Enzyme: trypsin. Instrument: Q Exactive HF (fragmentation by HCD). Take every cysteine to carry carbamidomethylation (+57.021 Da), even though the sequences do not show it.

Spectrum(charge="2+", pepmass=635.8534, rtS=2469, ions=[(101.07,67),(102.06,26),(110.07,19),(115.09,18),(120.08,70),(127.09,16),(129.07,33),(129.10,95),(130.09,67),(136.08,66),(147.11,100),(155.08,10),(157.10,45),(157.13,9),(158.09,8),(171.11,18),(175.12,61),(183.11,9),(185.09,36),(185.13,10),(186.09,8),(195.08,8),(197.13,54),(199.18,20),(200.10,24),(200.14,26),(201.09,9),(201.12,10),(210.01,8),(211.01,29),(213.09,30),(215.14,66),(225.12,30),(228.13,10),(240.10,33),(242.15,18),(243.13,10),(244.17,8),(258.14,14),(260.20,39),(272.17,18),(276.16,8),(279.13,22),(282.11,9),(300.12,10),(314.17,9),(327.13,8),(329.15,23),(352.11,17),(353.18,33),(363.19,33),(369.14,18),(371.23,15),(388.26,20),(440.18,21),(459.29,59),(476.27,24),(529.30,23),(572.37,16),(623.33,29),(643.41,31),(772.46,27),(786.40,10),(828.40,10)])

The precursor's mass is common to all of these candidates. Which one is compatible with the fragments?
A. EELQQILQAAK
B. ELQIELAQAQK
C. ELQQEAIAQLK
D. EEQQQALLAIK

ELQQEAIAQLK, choice C.

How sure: 99%
Fragment assignments: imm Q = 101.07; a1 = 102.06; y1-H2O = 129.10; y1-NH3 = 130.09; y1 = 147.11; a2 = 215.14; b2-H2O = 225.12; b2 = 243.13; y2 = 260.20; int. EAI = 314.17; b3-H2O = 353.18; y3-NH3 = 371.23; y3 = 388.26; y4 = 459.29; y5 = 572.37; y6 = 643.41; y7 = 772.46